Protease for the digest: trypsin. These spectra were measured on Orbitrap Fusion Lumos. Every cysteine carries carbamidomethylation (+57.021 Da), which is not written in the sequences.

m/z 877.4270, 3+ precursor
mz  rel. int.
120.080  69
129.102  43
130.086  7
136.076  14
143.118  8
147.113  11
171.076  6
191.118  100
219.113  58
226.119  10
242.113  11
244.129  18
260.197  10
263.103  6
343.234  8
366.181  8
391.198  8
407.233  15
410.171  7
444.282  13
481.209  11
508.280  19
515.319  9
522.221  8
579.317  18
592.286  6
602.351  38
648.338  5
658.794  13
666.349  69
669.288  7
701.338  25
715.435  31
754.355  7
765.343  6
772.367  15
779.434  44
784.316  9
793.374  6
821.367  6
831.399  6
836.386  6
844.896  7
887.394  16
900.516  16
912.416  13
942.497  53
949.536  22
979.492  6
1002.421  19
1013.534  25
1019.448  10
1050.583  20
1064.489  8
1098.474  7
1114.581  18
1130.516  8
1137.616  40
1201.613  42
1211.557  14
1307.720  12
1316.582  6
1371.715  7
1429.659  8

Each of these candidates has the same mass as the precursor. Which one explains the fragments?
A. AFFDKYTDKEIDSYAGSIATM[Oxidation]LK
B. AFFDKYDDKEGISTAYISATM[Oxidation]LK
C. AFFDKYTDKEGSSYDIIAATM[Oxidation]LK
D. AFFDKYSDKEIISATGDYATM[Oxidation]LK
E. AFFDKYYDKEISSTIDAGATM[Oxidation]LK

B, i.e. AFFDKYDDKEGISTAYISATM[Oxidation]LK. A count of matched b and y ions gives 10 for A, 23 for B, 9 for C, 9 for D and 10 for E.

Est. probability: 99%
Annotation:
  191.118 a2
  666.349 y6
  120.080 imm(F)
  219.113 b2
  942.497 y8
  779.434 y7
  129.102 y1-H2O
  1201.613 y11
  1137.616 y11-CH4SO
  602.351 y6-CH4SO
  715.435 y7-CH4SO
  1013.534 y9
  949.536 y9-CH4SO
  1050.583 y10-CH4SO
  1002.421 b8
  508.280 y4
  244.129 int DK
  579.317 y5
  1114.581 y10
  887.394 b7
  772.367 b6
  407.233 y3
  136.076 imm(Y)
  658.794 b11++
  444.282 y4-CH4SO
  1307.720 y13-CH4SO
  481.209 b4
  147.113 y1
  260.197 y2
  515.319 y5-CH4SO
  343.234 y3-CH4SO
  366.181 b3
  522.221 int DKYD
  1130.516 b9
  1429.659 b12
  391.198 int FDK
  754.355 b6-H2O
  410.171 int FFD
  844.896 b15++
  1371.715 y13
  130.086 y1-NH3
  1316.582 b11
  836.386 b15-NH3++
  263.103 int FD
  648.338 y6-H2O